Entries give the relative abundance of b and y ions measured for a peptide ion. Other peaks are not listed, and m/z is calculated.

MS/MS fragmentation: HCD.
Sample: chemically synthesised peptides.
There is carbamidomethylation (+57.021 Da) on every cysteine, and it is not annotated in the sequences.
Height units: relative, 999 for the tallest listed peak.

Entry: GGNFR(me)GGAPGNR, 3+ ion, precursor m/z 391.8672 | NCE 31
115.050[210] b2
175.119[140] y1
222.122[849] y4++
229.093[40] b3
286.151[40] y6++
289.162[60] y2
346.183[569] y3
366.183[10] b8++
399.720[110] y8++
443.236[999] y4
473.254[629] y9++
514.273[40] y5
530.276[809] y10++
546.278[80] b5
558.786[70] y11++
571.295[20] y6
603.300[50] b6
628.316[170] y7
660.321[100] b7
731.358[160] b8
885.433[10] b10

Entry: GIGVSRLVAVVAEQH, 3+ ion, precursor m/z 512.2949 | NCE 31
156.077[609] y1
171.113[270] b2
228.134[90] b3
284.135[130] y2
292.145[50] y5++
327.203[20] b4
341.680[10] y6++
342.214[30] b7++
391.748[40] b8++
413.178[110] y3
427.266[40] b9++
476.801[30] b10++
484.215[400] y4
570.336[30] b6
583.283[290] y5
604.841[160] y11++
654.375[60] y12++
682.352[70] y6
682.886[999] y13++
753.389[90] y7
782.488[150] b8
853.525[200] b9
952.594[140] b10

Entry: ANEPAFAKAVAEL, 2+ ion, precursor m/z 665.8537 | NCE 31
132.102[210] y1
186.087[999] b2
261.145[110] y2
315.130[390] b3
332.182[70] y3
450.732[50] b9++
508.792[410] y10++
630.288[50] b6
630.382[140] y6
848.488[230] y8
900.457[120] b9
919.525[170] y9
999.526[170] b10
1016.578[589] y10
1070.563[110] b11

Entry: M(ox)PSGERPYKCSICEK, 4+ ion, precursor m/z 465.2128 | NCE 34
147.113[330] y1
245.095[40] b2
275.139[20] y4++
276.155[160] y2
395.519[50] y9+++
398.670[100] y6++
436.186[999] y3
437.194[180] b11+++
447.553[70] y10+++
462.717[40] y7++
490.567[40] y11+++
509.575[60] y12+++
538.585[230] y13+++
544.249[70] y8++
549.270[300] y4
570.936[280] y14+++
592.776[140] y9++
636.302[500] y5
670.826[60] y10++
735.347[40] y11++
763.858[230] y12++
791.844[20] b13++
796.333[310] y6
807.374[639] y13++
924.428[60] y7
1087.491[30] y8

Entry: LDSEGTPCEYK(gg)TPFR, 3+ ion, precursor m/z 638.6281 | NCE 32
175.119[70] y1
210.124[20] y3++
229.118[290] b2
316.150[50] b3
322.187[10] y2
419.240[320] y3
463.248[20] y6++
520.288[280] y4
603.262[10] b6
607.785[60] y8++
656.311[999] y9++
706.835[70] y10++
735.346[10] y11++
762.426[230] y5
843.383[20] y13++
900.896[20] y14++
925.489[260] y6
1054.532[200] y7
1214.562[180] y8
1311.615[480] y9
1469.684[20] y11

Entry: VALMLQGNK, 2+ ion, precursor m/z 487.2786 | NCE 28
147.113[90] y1
171.113[539] b2
261.156[40] y2
284.197[240] b3
318.177[130] y3
345.684[20] y6++
402.226[130] y7++
415.237[50] b4
437.744[20] y8++
446.236[170] y4
528.321[10] b5
559.320[549] y5
656.380[10] b6
690.360[759] y6
803.444[999] y7
874.482[519] y8